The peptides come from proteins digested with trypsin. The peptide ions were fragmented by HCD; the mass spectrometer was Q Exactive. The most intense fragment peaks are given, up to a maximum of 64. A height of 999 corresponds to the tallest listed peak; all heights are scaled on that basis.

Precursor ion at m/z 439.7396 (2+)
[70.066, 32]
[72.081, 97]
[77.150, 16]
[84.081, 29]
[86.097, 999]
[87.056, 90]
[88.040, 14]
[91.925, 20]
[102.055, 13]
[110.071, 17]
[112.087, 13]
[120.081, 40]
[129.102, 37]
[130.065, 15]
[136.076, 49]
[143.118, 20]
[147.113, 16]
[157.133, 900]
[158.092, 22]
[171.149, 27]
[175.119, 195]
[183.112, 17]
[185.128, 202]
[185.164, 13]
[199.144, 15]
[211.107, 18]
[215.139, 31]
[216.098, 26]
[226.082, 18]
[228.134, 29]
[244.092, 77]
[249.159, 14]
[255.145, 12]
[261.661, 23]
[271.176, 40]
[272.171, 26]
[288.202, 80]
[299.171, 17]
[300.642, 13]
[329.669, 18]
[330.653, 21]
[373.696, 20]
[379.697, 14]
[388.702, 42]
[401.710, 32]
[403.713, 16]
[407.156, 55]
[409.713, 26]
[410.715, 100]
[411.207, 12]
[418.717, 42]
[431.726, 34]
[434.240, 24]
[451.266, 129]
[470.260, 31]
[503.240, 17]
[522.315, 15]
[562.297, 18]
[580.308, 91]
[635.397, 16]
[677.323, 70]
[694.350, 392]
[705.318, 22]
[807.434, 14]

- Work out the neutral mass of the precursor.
  Multiplying (m/z − 1.00728) by 2 gives a neutral mass of 877.465 Da.

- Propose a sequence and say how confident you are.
  #1 ALNEYIR (99%)

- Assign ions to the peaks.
  175.119: y1, 288.202: y2, 451.266: y3, 580.308: y4, 694.350: y5, 807.434: y6, 185.128: b2, 299.171: b3, 158.092: y1-17, 434.240: y3-17, 562.297: y4-18, 677.323: y5-17, 157.133: a2, 271.176: a3, 216.098: NE-28 internal, 226.082: NE-18 internal, 228.134: LN internal, 244.092: NE internal, 407.156: NEY internal, 86.097: Imm-L/I, 87.056: Imm-N, 102.055: Imm-E, 112.087: Imm-R-17, 136.076: Imm-Y